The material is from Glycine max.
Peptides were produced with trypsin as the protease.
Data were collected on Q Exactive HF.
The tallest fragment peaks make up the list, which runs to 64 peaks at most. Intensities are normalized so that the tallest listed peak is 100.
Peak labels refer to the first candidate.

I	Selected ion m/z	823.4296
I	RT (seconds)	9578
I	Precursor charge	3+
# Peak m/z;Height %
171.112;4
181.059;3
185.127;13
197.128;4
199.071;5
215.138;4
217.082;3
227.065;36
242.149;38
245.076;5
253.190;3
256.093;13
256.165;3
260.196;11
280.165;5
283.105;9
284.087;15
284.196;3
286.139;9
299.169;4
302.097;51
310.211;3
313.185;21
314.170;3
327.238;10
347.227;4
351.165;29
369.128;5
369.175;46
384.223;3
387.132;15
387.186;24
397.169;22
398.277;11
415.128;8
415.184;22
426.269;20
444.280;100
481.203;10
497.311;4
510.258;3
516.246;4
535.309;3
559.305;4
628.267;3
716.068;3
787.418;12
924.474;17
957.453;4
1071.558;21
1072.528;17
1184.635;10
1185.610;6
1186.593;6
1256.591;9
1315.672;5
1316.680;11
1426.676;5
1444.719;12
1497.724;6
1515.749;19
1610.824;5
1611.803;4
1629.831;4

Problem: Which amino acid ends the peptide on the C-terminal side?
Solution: K (lysine).

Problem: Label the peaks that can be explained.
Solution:
260.196 y2
347.227 y3
444.280 y4
559.305 y5
787.418 y7
924.474 y8
1071.558 y9
1184.635 y10
1315.672 y11
1444.719 y12
1515.749 y13
245.076 b2
302.097 b3
415.184 b4
426.269 y4-H2O
1426.676 y12-H2O
1497.724 y13-H2O
1610.824 y14-H2O
1611.803 y14-NH3
227.065 b2-H2O
284.087 b3-H2O
397.169 b4-H2O
510.258 b5-H2O
217.082 a2
387.186 a4
171.112 internal GI
185.127 internal IA
242.149 internal IAG
256.165 internal ALA
284.196 internal GII
286.139 internal DGI
313.185 internal AGIA
314.170 internal LAE
481.203 internal HEVD

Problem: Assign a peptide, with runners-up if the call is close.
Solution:
* EDGIIAGIALAEMIFHEVDPSLK (0.99)